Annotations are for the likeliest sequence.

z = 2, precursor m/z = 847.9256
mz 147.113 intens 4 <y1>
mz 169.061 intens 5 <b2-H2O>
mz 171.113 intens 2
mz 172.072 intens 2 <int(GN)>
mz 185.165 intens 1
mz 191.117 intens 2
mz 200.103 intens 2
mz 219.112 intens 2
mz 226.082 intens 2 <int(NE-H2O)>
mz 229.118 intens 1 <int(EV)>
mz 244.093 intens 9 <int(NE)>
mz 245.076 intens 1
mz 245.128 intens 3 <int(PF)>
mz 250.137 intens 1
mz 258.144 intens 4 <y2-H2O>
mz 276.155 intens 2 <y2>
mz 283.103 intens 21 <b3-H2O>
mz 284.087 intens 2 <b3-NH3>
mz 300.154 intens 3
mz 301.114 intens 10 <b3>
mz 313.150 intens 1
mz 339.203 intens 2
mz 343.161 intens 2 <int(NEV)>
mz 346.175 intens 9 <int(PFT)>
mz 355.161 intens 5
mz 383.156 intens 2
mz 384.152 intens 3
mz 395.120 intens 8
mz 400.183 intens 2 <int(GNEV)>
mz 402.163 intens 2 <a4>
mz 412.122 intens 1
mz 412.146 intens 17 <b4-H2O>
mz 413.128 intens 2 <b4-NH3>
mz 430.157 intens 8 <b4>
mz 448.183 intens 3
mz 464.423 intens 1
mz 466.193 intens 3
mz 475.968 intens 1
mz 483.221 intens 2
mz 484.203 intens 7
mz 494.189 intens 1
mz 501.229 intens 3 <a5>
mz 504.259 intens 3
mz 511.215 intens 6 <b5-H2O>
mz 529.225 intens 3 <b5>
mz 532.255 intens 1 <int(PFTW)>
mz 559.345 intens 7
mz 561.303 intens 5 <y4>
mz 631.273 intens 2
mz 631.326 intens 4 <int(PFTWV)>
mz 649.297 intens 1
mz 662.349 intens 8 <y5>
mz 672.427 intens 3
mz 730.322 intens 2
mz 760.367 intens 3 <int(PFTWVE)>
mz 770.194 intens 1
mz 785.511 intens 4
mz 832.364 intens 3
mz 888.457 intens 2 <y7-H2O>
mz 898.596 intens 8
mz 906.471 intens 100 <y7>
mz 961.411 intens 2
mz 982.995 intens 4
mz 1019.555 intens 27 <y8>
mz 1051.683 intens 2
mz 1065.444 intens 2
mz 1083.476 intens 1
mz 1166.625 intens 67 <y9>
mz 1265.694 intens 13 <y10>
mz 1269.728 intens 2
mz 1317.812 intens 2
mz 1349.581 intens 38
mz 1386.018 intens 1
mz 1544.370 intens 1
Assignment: EGNEVFLPFTWVEK
Probability correct: 0.99
Calculated monoisotopic mass: 1693.8352 Da | Precursor error: +0.9 ppm | Bond coverage: 9 of 13 | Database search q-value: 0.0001 | Protein: D-glucuronyl C5-epimerase (Glce, Q9EPS3) | Species: Mus musculus | Observed mass: 1693.837 Da | Residues whose order the peaks leave open: E1-N3, P8-F9, W11-V12

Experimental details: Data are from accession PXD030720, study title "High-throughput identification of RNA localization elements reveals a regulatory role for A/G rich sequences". Source species: Mus musculus. Experimental condition: material: RNA pull-down eluate from differentiated neuronal cell lysate; extract: desthiobiotinylated RNA affinity purification. Digestion protease: trypsin. The peptides were measured on Q Exactive HF. Charge deconvolution was applied to those fragments whose charge was readable.